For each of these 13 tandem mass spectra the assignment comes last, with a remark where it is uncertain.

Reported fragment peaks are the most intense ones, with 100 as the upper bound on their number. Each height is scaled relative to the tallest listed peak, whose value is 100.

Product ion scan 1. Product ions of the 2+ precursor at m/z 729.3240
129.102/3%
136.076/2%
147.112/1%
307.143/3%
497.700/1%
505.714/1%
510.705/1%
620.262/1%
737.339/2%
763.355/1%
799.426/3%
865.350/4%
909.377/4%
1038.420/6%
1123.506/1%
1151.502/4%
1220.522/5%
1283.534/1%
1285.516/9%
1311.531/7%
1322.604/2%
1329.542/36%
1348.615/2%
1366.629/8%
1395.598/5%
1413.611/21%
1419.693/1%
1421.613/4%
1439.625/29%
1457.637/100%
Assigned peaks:
1457.64  prec
1311.53  b11
1038.42  b9
1151.50  b10
909.38  b8
129.10  y1-H2O
307.14  y2
1283.53  a11
620.26  y10-H2O²⁺
510.71  b9-H2O²⁺
147.11  y1
1123.51  a10
What it could be:
1. SLHTLFGDELC(cam)K with a calcium ion in place of two protons (+37.947 Da) (unlocalised): 40%

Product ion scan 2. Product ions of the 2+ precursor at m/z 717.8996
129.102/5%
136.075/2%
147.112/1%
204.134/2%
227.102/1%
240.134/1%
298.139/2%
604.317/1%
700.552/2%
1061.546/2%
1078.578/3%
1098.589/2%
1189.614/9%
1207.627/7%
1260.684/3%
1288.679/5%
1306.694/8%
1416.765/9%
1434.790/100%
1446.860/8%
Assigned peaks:
1434.79  prec
1189.61  b10
1306.69  y11
1207.63  y10
1288.68  b11
129.10  y1-H2O
1078.58  y9
1260.68  a11
1061.55  b9
604.32  y10²⁺
147.11  y1
What it could be:
1. KVEAQLQELQVK and a sodium ion in place of a proton (+21.982 Da), position not fixed by the fragments: 90%

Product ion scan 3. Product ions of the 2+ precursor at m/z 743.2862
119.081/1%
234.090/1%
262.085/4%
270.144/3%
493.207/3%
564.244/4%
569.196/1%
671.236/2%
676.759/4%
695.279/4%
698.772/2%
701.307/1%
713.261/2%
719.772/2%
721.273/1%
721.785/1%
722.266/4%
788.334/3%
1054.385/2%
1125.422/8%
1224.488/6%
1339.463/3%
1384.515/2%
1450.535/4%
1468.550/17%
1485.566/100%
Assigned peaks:
1485.57  prec
1125.42  y10
1224.49  y11
262.09  b2
564.24  y5
788.33  y7
493.21  y4
1339.46  b12
1054.39  y9
1384.52  y12
569.20  b5
701.31  y6
234.09  a2
What it could be:
1. TC(cam)VADESHAGC(cam)EK, carrying a sodium ion in place of a proton (+21.982 Da) at an undetermined site: 90%

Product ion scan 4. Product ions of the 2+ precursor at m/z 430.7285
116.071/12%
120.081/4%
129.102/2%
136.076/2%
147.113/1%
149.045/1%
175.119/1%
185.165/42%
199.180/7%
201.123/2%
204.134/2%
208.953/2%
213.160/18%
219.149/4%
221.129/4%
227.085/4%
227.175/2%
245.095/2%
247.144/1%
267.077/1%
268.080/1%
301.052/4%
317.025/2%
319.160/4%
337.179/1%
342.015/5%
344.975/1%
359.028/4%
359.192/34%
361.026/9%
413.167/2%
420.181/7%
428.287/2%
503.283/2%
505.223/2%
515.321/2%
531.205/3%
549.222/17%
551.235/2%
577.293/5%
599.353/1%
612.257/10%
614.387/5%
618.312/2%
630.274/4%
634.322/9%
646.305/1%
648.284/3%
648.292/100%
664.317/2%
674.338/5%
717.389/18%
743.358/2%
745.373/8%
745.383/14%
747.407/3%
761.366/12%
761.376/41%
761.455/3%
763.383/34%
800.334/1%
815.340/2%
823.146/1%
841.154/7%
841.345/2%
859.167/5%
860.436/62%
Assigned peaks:
648.29  y7
185.17  a2
761.38  y8
717.39  a8
213.16  b2
549.22  y6
745.38  b8
116.07  y1
577.29  b6
674.34  b7
630.27  y7-H2O
531.21  y6-H2O
743.36  y8-H2O
What it could be:
1. VLVEGGPAP with a sodium ion in place of a proton (+21.982 Da); the site is not settled: 90%

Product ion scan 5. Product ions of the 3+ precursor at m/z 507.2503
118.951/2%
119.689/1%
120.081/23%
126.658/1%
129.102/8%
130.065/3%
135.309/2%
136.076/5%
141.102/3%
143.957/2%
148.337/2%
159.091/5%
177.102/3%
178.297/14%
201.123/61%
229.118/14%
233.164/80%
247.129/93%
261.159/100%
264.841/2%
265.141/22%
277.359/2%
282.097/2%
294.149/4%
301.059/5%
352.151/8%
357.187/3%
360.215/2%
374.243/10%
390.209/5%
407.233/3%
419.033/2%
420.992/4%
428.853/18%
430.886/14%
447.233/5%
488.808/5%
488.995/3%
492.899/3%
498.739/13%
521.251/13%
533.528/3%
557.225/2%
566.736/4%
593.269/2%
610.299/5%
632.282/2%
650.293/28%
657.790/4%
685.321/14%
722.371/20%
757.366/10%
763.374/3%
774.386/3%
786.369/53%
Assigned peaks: none
What it could be: unknown

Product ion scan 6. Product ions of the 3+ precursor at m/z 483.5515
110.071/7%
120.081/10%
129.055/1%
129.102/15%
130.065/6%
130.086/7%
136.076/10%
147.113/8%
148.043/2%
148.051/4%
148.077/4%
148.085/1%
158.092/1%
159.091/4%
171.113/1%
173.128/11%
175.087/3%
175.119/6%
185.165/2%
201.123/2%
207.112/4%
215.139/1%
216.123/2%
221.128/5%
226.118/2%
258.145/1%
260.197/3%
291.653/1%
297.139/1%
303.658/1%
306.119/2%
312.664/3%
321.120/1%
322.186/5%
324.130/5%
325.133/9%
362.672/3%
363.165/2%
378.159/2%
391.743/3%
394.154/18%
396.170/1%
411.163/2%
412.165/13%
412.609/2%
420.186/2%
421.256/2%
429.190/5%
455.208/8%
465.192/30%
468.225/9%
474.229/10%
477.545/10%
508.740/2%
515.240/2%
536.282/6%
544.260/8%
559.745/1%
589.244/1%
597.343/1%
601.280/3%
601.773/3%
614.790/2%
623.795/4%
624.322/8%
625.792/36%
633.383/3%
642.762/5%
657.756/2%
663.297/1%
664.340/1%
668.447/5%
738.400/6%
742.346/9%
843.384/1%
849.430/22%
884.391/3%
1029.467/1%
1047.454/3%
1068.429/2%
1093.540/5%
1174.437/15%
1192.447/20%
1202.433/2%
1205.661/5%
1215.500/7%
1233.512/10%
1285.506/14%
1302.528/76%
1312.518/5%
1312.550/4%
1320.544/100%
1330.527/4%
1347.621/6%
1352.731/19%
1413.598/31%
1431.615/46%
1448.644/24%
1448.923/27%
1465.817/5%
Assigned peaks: none
What it could be: no reliable match

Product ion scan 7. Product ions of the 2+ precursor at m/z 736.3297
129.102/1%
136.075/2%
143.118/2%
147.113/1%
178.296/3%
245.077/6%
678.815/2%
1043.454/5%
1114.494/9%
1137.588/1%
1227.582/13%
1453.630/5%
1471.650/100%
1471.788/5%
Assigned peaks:
1471.65  prec
1227.58  y12
1114.49  y11
245.08  b2
1043.45  y10
678.82  y13²⁺
129.10  y1-H2O
147.11  y1
What it could be:
1. DELADEITNSASGK + a sodium ion in place of a proton (+21.982 Da) (site open): 40%

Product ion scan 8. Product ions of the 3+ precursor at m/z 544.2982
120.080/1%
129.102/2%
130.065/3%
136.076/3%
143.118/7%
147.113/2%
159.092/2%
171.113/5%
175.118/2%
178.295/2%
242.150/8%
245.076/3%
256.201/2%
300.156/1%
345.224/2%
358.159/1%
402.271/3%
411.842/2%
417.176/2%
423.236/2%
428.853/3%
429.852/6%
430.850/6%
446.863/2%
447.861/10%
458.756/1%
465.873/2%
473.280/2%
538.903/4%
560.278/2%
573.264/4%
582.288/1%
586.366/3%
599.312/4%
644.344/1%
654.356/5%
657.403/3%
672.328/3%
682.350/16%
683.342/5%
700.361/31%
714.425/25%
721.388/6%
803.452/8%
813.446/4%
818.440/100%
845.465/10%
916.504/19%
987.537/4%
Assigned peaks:
818.44  y8
700.36  b6
682.35  b6-H2O
721.39  y7
599.31  b5
573.26  int. PGFDGV
813.45  b7
402.27  y4
147.11  y1
417.18  int. PGFD
129.10  y1-H2O
300.16  int. AEV
582.29  b5-NH3
120.08  b2-H2O²⁺
What it could be:
1. (cam)-KAEVNTIPGFDGVVK: 25%
2. KAE(cam)VNTIPGFDGVVK: 10%
3. K(cam)AEVNTIPGFDGVVK: 5%
The peaks do not settle the modification site.

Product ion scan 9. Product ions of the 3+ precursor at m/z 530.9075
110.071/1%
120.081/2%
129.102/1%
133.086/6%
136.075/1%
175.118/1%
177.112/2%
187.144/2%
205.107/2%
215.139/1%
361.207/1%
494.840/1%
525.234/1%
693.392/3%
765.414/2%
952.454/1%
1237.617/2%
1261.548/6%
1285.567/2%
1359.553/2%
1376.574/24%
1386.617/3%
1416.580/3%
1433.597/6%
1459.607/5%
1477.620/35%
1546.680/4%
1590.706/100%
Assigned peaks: none
What it could be: unidentified

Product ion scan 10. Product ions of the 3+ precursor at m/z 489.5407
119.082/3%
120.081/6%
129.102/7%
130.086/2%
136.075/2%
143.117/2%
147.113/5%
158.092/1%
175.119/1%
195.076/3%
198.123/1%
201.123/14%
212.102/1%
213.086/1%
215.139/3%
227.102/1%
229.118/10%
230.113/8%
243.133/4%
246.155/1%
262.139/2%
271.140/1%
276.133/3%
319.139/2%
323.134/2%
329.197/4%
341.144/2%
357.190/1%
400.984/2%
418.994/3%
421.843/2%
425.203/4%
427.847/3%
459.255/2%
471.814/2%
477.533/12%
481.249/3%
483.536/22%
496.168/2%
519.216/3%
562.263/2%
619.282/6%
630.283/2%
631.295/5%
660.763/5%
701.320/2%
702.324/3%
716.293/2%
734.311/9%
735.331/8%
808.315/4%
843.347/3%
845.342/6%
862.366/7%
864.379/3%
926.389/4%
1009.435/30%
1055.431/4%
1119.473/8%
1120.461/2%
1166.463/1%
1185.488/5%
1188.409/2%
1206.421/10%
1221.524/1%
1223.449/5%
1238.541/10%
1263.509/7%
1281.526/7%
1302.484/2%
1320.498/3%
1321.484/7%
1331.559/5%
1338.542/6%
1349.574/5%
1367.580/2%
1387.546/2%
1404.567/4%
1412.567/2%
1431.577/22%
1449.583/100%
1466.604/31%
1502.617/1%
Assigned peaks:
1466.60  prec
483.54  prec-H2O³⁺
1206.42  b13-NH3
1281.53  y13
129.10  y1-H2O
1263.51  y13-H2O
1338.54  y14
1223.45  b13
147.11  y1
1055.43  y11
519.22  y11-H2O²⁺
427.85  y13³⁺
1320.50  b14
459.26  y5
130.09  y1-NH3
1302.48  b14-H2O
1166.46  y12-H2O
158.09  a2
What it could be:
1. QGPEESGLGDGTGPK and a calcium ion in place of two protons (+37.947 Da), position not fixed by the fragments: 65%

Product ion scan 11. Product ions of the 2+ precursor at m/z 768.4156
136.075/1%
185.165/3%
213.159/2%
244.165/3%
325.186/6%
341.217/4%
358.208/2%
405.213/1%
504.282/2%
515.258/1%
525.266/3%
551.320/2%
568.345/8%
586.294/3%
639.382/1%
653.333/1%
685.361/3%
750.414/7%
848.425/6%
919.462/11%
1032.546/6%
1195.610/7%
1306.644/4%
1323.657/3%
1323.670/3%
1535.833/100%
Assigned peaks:
919.46  y8
1195.61  y10
848.43  y7
1032.55  y9
341.22  b3
1306.64  y11-NH3
685.36  y6
1323.67  y11
185.17  a2
586.29  y5
504.28  b4
213.16  b2
136.08  imm(Y)
405.21  int. IQY
653.33  y11-H2O²⁺
515.26  y4
What it could be:
1. VIQYLAYVASSH(cam)K: 70%

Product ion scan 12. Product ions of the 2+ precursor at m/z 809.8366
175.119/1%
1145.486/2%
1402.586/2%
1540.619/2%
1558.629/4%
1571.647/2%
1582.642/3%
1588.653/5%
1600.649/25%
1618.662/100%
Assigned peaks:
1618.66  prec
1402.59  y11
1145.49  y9
175.12  y1
What it could be:
1. SEQEFQEQLESAR with a calcium ion in place of two protons (+37.947 Da); the site is not settled: 40%

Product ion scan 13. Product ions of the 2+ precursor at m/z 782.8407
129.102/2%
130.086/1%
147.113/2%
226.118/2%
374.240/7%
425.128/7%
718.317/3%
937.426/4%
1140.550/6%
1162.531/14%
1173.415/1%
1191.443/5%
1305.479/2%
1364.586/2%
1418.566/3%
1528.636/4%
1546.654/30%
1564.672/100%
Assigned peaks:
1564.67  prec
425.13  b4
374.24  y4
1140.55  y11
1191.44  b11
1418.57  b14
718.32  y14²⁺
147.11  y1
1305.48  b13
129.10  y1-H2O
1364.59  y13
1173.42  b11-H2O
130.09  y1-NH3
What it could be:
1. EASDPQPEEADGGLK, carrying a sodium ion in place of a proton (+21.982 Da) at an undetermined site: 40%

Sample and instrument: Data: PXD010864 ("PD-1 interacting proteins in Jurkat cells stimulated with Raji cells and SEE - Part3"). Organism(s): Homo sapiens. Proteins were proteolysed with trypsin. The spectra were recorded on Orbitrap Fusion Lumos. The peak lists were processed by MaxQuant, which moves fragments of known charge to their 1+ m/z.